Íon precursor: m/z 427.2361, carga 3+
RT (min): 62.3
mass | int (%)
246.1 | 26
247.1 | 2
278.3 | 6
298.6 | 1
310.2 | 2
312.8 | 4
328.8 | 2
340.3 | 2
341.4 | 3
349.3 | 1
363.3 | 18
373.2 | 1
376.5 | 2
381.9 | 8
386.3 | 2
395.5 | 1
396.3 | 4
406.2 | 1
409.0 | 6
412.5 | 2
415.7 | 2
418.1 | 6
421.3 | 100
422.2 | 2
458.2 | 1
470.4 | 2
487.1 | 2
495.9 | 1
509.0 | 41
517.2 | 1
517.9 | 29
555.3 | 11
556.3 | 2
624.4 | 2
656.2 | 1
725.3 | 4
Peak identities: 246.1 -> y2 +AR, 555.3 -> y5 +PPD, 328.8 -> y6++ +T, 624.4 -> b4, 312.8 -> b4++, 725.3 -> b5 +T, 363.3 -> b5++, 517.9 -> b8++ +PPD, 509.0 -> b8-H2O++, 421.3 -> parent-H2O+++, 556.3 -> y5 iso1
First choice: (tmt)-SIGHTPPDAR [confident]
Calculated mass: 1278.6883 Da | Precursor mass error: -1.5 ppm | Intensity explained: 79% | Protein: NAD(P)H dehydrogenase [quinone] 1 (Nqo1, P05982) | Observed mass: 1278.686 Da | Cleavage: one end was not made by the enzyme | Residues whose order the peaks leave open: S1-H4, P6-D8, A9-R10

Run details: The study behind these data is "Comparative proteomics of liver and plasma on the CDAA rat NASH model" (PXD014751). Sample: Rattus norvegicus. The sample: strain: Han Wistar (RjHan:WI); time: 12 weeks on diet; diet: CDAA and CSAA animals mixed in one TMT plex. Enzyme used for proteolysis: trypsin. Acquisition: CID on Orbitrap Fusion Lumos. MS2 resolution: low (0.5 m/z tolerance).